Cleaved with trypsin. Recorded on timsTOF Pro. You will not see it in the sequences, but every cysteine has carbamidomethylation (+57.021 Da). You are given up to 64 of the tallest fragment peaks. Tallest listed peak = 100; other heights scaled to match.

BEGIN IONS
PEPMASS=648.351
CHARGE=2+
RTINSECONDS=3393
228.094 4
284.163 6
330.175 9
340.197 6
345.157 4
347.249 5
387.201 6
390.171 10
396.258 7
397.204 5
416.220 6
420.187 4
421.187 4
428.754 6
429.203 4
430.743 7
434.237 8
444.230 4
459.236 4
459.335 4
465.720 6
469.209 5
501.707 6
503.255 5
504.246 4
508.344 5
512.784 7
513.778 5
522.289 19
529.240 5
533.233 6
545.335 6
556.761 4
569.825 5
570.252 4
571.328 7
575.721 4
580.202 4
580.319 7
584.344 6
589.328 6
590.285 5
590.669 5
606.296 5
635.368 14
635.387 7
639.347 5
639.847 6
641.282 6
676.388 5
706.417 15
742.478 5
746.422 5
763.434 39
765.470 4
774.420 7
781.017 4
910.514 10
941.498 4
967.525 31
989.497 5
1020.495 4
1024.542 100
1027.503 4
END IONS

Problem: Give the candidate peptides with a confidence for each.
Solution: ASLGGFGALFDLK
ID confidence: 99%

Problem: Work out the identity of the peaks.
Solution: 512.784 -> y10++, 522.289 -> y4+, 590.285 -> b7+, 635.368 -> y5+, 639.347 -> p-H2O++, 639.847 -> p-NH3++, 706.417 -> y6+, 746.422 -> y7-NH3+, 763.434 -> y7+, 774.420 -> b9+, 910.514 -> y8+, 967.525 -> y9+, 1024.542 -> y10+

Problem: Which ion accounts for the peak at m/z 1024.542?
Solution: Ion y10+ is the peak at m/z 1024.542: the last 10 residues (GGFGALFDLK), charge 1+.

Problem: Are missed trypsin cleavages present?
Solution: There are none.

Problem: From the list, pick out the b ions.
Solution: b7 and b9.